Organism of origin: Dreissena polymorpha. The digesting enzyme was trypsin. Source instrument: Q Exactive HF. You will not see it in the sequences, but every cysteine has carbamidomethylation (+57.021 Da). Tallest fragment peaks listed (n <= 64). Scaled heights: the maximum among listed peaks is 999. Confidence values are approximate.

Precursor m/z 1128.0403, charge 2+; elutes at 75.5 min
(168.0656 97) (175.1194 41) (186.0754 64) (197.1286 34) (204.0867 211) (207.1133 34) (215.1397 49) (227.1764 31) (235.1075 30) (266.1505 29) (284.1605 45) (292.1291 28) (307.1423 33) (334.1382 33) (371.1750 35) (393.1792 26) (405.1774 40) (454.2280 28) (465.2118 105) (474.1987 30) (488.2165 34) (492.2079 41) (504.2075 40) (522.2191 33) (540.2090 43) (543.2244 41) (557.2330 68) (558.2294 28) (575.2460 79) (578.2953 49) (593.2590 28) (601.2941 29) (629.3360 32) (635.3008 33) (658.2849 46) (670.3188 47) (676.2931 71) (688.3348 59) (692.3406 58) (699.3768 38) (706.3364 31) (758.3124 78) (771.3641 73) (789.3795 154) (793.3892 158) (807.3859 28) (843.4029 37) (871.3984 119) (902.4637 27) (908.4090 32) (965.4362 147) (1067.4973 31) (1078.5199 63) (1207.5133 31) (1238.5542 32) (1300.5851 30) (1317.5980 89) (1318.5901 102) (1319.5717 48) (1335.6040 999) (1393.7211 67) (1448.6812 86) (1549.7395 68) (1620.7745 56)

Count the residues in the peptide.
Number of residues: 21.

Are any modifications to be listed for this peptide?
No modification to report.

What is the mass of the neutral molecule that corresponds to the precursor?
That works out to 2254.066 Da: (m/z − 1.00728) × 2.

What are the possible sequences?
ITSFGEATIPCIGDTNIGTCK (0.99)

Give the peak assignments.
b2-H2O = 197.1286; SF-CO internal = 207.1133; b2 = 215.1397; SF internal = 235.1075; b3-H2O = 284.1605; SFG internal = 292.1291; y2 = 307.1423; FGE internal = 334.1382; IPC internal = 371.1750; TSFG internal = 393.1792; FGEA internal = 405.1774; y4 = 465.2118; PCIGD internal = 543.2244; y5 = 578.2953; b6 = 635.3008; b7-H2O = 688.3348; y6 = 692.3406; b7 = 706.3364; b8-H2O = 789.3795; y7 = 793.3892; b8 = 807.3859; b9-H2O = 902.4637; y8 = 908.4090; y9 = 965.4362; y10 = 1078.5199; y11 = 1238.5542; y12-H2O = 1317.5980; y12-NH3 = 1318.5901; y12 = 1335.6040; y13 = 1448.6812; y14 = 1549.7395; y15 = 1620.7745

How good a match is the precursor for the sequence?
Since the calculated m/z is 1128.0378, the error works out to +2.3 ppm.

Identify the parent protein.
MD-2-related lipid-recognition domain-containing protein (DPMN_073217, A0A9D4BYM7), residues 74 to 94 (not unique: other genes encoding it, 1).